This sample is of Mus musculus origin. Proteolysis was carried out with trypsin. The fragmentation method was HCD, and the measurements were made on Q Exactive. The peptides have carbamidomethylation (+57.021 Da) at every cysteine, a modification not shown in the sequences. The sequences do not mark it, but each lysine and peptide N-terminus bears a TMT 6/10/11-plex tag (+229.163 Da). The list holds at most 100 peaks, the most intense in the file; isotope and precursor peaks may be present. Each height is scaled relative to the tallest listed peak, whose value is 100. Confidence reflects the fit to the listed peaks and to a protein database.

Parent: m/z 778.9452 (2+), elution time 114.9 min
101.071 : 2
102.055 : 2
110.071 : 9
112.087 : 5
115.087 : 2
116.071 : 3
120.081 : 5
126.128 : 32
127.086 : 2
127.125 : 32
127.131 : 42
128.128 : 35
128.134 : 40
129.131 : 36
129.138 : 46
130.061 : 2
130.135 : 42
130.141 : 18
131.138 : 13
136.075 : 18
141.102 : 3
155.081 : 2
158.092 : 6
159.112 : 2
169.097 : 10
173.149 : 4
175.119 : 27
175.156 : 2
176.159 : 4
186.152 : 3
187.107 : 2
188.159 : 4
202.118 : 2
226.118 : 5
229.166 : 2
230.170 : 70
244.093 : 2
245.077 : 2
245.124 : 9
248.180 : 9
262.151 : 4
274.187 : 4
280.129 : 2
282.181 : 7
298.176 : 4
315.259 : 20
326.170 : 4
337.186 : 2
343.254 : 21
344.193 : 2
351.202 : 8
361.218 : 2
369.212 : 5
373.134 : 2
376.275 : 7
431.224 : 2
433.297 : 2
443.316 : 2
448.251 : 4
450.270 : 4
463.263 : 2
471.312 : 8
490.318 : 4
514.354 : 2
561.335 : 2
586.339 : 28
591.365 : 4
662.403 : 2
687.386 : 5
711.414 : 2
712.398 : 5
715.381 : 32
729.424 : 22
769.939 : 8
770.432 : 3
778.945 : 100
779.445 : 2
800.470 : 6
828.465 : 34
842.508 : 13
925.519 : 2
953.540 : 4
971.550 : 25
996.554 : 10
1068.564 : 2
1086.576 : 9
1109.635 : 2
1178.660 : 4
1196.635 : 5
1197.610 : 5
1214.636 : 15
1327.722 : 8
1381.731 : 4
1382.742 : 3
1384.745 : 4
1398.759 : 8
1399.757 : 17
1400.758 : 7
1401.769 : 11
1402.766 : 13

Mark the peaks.
ion	m/z
y1	175.119
y2	262.151
y3	361.218
y4	448.251
y5	561.335
y7	729.424
y8	842.508
y9	971.550
y10	1086.576
y11	1214.636
b1	343.254
b2	471.312
b3	586.339
b4	715.381
b5	828.465
b6	925.519
b7	996.554
b8	1109.635
y1-NH3	158.092
y2-NH3	245.124
y3-NH3	344.193
y4-NH3	431.224
y7-H2O	711.414
y7-NH3	712.398
y9-H2O	953.540
y10-H2O	1068.564
y11-H2O	1196.635
y11-NH3	1197.610
b9-H2O	1178.660
a1	315.259
a2	443.316
a4	687.386
a5	800.470
parent-H2O 2+	769.939
parent 2+	778.945
internal PA-CO	141.102
internal SV-CO	159.112
internal PA	169.097
internal SV	187.107
internal QD	244.093
internal DE	245.077
internal IPA	282.181
internal PALS	369.212
internal QDE	373.134
imm. Q	101.071
imm. E	102.055
imm. R-NH3	112.087
cleaved tag	230.170
tag reporter	126.128
tag reporter	127.125
tag reporter	127.131
tag reporter	128.128
tag reporter	128.134
tag reporter	129.131
tag reporter	129.138
tag reporter	130.135
tag reporter	130.141
tag reporter	131.138
parent 2+ isotope	779.445

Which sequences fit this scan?
1. IQDEIPALSVSR [confident, 99%]

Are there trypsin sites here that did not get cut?
No missed sites.

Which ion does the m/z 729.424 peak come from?
The peak at m/z 729.424 comes from y7, that is, the last 7 residues (PALSVSR), charge 1+.